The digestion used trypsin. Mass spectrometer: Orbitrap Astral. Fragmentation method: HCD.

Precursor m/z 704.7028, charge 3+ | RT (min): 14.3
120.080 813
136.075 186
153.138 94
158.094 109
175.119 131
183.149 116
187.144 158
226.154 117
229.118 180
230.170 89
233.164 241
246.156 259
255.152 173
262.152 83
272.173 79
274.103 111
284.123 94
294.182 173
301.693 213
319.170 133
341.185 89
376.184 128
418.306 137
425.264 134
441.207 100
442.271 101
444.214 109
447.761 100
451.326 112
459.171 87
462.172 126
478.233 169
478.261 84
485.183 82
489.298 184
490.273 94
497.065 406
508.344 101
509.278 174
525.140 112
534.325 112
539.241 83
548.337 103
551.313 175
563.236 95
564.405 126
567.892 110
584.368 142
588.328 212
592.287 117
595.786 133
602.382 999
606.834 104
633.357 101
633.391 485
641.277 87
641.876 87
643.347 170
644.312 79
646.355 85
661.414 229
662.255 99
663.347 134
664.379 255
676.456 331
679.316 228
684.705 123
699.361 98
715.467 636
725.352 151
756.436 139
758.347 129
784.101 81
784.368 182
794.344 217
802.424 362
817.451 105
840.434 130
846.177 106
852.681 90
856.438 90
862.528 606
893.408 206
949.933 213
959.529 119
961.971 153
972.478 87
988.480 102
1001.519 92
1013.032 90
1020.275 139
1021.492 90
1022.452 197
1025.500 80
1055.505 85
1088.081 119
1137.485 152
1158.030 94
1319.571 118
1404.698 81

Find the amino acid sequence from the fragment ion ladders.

Precursor (3+) at m/z 704.7028: neutral mass 2111.087 Da.

y series, read from the C-terminus, beginning at water plus a proton (19.018):
y1 175.119: +156.101 = R
y2 262.152: +87.033 = S
y3 319.170: +57.018 = G
y5 592.287: +273.117 = a gap (could be C(+57.02) + L/I, or S + W, in either order)
y6 679.316: +87.029 = S
y7 794.344: +115.028 = D
y8 893.408: +99.064 = V
y9 1022.452: +129.044 = E
y10 1137.485: +115.033 = D
Mass difference, last y ion to MH+: 974.61 = residues not identified by this step

b series from the N-terminal end, starting value H+ (1.007):
b2 489.298: +488.291 = a gap (could be P + S, after taking off the terminal +304.21, in either order)
b3 602.382: +113.084 = L/I
b4 715.467: +113.085 = L/I
b5 862.528: +147.061 = F

The complement of y 1137.485 lies 113.09 from b 862.528: L/I

That gives <488.291>LLFLDEVDS<273.117>GSR; these steps do not settle the rest. L is written for L/I.

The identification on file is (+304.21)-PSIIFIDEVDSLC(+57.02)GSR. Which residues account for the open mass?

(+304.21)-PS accounts for the 488.291 gap (calc. 488.292).
LC(+57.02) accounts for the 273.117 gap (calc. 273.115).
The whole peptide comes to 2111.089 Da, against 2111.087 measured.

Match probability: 99%
Labelled peaks: 120.080: Imm-F | 158.094: y1-NH3 | 175.119: y1 | 262.152: y2 | 319.170: y3 | 376.184: internal-FID | 459.171: internal-DEVD | 462.172: y4-NH3 | 489.298: b2 | 584.368: b3-H2O | 592.287: y5 | 602.382: b3 | 679.316: y6 | 715.467: b4 | 794.344: y7 | 862.528: b5 | 893.408: y8 | 1022.452: y9 | 1137.485: y10